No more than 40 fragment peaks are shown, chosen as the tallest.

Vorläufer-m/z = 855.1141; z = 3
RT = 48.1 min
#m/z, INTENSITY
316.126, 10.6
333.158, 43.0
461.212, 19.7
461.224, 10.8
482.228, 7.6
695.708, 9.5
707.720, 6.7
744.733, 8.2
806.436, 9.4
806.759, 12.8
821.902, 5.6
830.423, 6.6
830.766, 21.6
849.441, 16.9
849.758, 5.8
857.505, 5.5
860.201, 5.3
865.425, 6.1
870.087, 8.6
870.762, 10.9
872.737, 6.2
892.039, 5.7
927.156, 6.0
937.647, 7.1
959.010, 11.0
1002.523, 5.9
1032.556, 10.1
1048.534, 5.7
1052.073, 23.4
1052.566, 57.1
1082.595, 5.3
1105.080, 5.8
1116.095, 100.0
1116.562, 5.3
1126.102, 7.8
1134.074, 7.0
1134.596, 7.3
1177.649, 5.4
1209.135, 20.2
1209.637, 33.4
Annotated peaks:
y2-NH3: 316.126
y2: 333.158
y3: 461.212
b5-H2O: 482.228
precursor-NH3 3+: 849.441
b17 2+: 959.010
b18 2+: 1002.523
y17 2+: 1032.556
b19 2+: 1052.073
b19 2+ isotope: 1052.566
b20 2+: 1116.095
b21 2+: 1209.135
b21 2+ isotope: 1209.637
Potential peptides:
* DPTSVTLKPM(+15.99)EIRTFLASVQWQ	fairly high, 90%
Formula: C115H183N29O35S | Calculated monoisotopic mass: 2562.3152 Da | Backbone bonds with an ion: 6 of 21 | Protein match: Lysosomal alpha-mannosidase (Man2b1, O09159) | Species: Mus musculus

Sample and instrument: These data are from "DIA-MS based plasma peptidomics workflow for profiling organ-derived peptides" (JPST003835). Organism: Mus musculus. The sample: material: liver; extract: endogenous peptide extract. Was there a digestion step? No, the peptides were measured without protease treatment. Acquisition instrument: timsTOF HT.